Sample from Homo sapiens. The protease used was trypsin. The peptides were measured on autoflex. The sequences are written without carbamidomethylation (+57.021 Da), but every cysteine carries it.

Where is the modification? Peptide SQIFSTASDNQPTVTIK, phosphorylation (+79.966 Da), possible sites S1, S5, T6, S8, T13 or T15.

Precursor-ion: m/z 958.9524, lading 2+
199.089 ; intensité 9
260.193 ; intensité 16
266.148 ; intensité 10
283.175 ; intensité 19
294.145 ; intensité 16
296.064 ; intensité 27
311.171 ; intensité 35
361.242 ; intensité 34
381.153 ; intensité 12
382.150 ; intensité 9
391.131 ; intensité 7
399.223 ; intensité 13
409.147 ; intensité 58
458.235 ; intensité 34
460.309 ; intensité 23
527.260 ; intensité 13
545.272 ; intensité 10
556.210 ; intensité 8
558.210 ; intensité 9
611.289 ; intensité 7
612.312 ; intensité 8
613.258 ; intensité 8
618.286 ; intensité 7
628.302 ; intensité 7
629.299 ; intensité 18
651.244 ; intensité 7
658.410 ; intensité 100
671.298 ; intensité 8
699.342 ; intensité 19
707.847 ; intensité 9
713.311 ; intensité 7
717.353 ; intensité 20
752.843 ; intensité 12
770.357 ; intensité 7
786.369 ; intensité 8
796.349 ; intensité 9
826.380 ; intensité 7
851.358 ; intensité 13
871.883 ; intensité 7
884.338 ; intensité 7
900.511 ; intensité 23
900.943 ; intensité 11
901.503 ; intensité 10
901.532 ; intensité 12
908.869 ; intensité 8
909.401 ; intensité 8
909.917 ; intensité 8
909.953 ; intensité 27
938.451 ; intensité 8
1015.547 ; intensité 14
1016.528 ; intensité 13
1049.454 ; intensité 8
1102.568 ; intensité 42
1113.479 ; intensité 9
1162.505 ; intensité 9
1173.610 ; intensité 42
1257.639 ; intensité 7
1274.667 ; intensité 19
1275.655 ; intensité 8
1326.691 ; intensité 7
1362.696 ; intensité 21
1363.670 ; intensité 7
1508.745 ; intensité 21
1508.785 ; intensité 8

The modification is placed on S1, which gives S(+79.97)QIFSTASDNQPTVTIK. S1 accounts for b2+ at 296.064, b3+ at 409.147 and y14+ at 1508.745, which S5 cannot do. There is a fit between b2+ at 296.064, b3+ at 409.147 and y14+ at 1508.745 and S1, and none between b2+ at 296.064, b3+ at 409.147 and y14+ at 1508.745 and T6. Agreement with b3+ at 409.147, y10+ at 1102.568 and y11+ at 1173.610 is found for S1 but not for S8.

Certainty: confident
Fragment matches:
260.193: y2+
296.064: b2+
311.171: b3-H3PO4+
361.242: y3+
381.153: a3+
391.131: b3-H2O+
399.223: internal-PTVT
409.147: b3+
458.235: b4-H3PO4+
460.309: y4+
545.272: b5-H3PO4+
556.210: b4+
658.410: y6+
717.353: b7-H3PO4+
884.338: b8-H2O+
900.511: y8+
909.953: p-H3PO4++
1015.547: y9+
1102.568: y10+
1173.610: y11+
1257.639: y12-NH3+
1274.667: y12+
1508.745: y14+